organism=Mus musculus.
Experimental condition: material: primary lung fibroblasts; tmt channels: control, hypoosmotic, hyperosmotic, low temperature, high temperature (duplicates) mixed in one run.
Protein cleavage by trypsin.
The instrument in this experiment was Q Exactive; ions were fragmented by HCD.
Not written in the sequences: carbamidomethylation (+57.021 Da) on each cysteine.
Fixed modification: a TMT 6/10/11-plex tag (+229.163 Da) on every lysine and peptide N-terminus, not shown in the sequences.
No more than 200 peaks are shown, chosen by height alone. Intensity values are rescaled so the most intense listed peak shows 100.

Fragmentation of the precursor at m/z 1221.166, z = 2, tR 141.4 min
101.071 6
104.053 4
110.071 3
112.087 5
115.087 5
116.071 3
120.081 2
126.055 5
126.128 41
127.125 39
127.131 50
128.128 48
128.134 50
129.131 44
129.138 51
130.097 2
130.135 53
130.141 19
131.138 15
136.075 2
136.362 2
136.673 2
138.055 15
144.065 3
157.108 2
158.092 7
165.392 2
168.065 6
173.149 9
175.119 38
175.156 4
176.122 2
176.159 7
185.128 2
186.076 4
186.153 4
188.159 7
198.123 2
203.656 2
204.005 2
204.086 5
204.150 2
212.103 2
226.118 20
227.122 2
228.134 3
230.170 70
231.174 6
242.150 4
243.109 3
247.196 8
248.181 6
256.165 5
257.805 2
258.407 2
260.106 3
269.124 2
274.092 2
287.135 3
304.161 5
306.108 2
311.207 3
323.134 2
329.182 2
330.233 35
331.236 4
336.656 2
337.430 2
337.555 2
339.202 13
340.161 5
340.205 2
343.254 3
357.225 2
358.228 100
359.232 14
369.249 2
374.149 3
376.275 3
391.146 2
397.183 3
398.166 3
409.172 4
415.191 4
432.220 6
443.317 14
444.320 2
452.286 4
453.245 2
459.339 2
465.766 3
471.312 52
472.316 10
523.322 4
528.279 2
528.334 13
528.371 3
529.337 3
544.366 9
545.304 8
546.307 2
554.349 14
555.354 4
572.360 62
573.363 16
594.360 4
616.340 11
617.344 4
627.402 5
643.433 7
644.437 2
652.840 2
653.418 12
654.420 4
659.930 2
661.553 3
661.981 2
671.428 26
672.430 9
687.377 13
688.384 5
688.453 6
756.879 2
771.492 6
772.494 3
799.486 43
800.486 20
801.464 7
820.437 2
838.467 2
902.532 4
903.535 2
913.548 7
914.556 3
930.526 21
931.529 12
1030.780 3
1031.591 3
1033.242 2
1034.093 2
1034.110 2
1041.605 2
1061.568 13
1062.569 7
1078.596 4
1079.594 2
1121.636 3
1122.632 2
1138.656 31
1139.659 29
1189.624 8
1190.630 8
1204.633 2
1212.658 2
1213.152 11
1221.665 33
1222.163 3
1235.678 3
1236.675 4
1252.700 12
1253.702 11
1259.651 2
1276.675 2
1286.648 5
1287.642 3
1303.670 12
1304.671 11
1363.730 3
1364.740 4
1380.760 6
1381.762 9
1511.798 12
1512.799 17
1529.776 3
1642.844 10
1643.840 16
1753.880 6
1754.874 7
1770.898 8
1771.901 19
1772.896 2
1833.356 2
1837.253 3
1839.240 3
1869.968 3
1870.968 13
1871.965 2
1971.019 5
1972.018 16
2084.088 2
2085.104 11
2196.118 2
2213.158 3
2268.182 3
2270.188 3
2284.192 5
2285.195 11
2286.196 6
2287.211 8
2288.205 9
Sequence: QLTVQMMQNPQILAALQER - firm
Theoretical neutral mass: 2440.3133 Da | Share of listed intensity explained: 79% | Bond coverage: 17 of 18 | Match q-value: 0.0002 | Protein match: Nucleosome assembly protein 1-like 1 (Nap1l1, P28656) | Location: 37-55 | Observed mass: 2440.317 Da | Order not fixed by the main ion series: none
Identified fragments: Imm-Q 101.071, Imm-M 104.053, Imm-R-NH3 112.087, reporter 126.128, reporter 127.125, reporter 127.131, reporter 128.128, reporter 128.134, reporter 129.131, reporter 129.138, reporter 130.135, reporter 130.141, reporter 131.138, y1-H2O 157.108, y1-NH3 158.092, y1 175.119, y1 isotope 176.122, int(LA) 185.128, int(PQ-CO) 198.123, int(NP) 212.103, int(PQ) 226.118, int(PQ) isotope 227.122, int(VQ) 228.134, cleaved tag 230.170, cleaved tag isotope 231.174, int(QI) 242.150, int(QN) 243.109, int(LAA) 256.165, int(QM) 260.106, y2-NH3 287.135, y2 304.161, int(TVQ) 329.182, a1 330.233, a1 isotope 331.236, int(PQI) 339.202, int(QNP) 340.161, int(PQI) isotope 340.205, b1 358.228, b1 isotope 359.232, int(ILAA) 369.249, int(MQN) 374.149, int(QMM) 391.146, y3-NH3 415.191, y3 432.220, a2 443.317, a2 isotope 444.320, int(PQIL) 452.286, int(NPQI) 453.245, b2 471.312, b2 isotope 472.316, int(PQILA) 523.322, y4-NH3 528.279, a3 544.366, y4 545.304, y4 isotope 546.307, b3-H2O 554.349, b3-H2O isotope 555.354, b3 572.360, b3 isotope 573.363, int(PQILAA) 594.360, y5 616.340, y5 isotope 617.344, a4 643.433, a4 isotope 644.437, b4-H2O 653.418, b4-H2O isotope 654.420, b4 671.428, b4 isotope 672.430, y6 687.377, y6 isotope 688.384, a5 771.492, a5 isotope 772.494, b5 799.486, b5 isotope 800.486, a6 902.532, a6 isotope 903.535, y8 913.548, y8 isotope 914.556, b6 930.526, b6 isotope 931.529, y9 1041.605, b7 1061.568, b7 isotope 1062.569, y10-NH3 1121.636, y10-NH3 isotope 1122.632, y10 1138.656, y10 isotope 1139.659, b8 1189.624, b8 isotope 1190.630, precursor-NH3++ 1212.658, y11-NH3 1235.678, y11-NH3 isotope 1236.675, y11 1252.700, y11 isotope 1253.702, b9-NH3 1286.648, b9-NH3 isotope 1287.642, b9 1303.670, b9 isotope 1304.671, y12-NH3 1363.730, y12-NH3 isotope 1364.740, y12 1380.760, y12 isotope 1381.762, y13 1511.798, y13 isotope 1512.799, y14 1642.844, y14 isotope 1643.840, y15-NH3 1753.880, y15-NH3 isotope 1754.874, y15 1770.898, y16 1869.968, y17 1971.019, y18 2084.088